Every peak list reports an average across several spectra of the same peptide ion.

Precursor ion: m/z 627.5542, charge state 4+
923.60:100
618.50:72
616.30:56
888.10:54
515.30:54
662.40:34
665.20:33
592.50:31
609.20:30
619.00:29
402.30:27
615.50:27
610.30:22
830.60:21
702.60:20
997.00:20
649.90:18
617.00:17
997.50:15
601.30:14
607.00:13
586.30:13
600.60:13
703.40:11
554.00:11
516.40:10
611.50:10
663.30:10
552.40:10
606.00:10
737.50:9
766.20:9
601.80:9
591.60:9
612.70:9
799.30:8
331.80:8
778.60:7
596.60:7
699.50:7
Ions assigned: {"402.30": "y3", "515.30": "y4", "662.40": "y5", "331.80": "y5 2+", "737.50": "b14 2+", "766.20": "b15 2+", "830.60": "b16 2+", "888.10": "b17 2+", "592.50": "b17 3+", "923.60": "b18 2+", "616.30": "b18 3+", "997.00": "b19 2+", "665.20": "b19 3+", "778.60": "b22 3+", "516.40": "y4 13C", "663.30": "y5 13C"}
Call: SHFPSPATLDHPDAGEDAFINLR
ID confidence: good, 90%
Formula: C111H163N31O36 | Monoisotopic mass: 2506.1877 Da | Protein match: 5-azacytidine resistance protein azr1 (azr1, Q09189)

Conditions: This sample is of Schizosaccharomyces pombe origin. Fragmented using CID. Fragment tolerance: 0.5 m/z.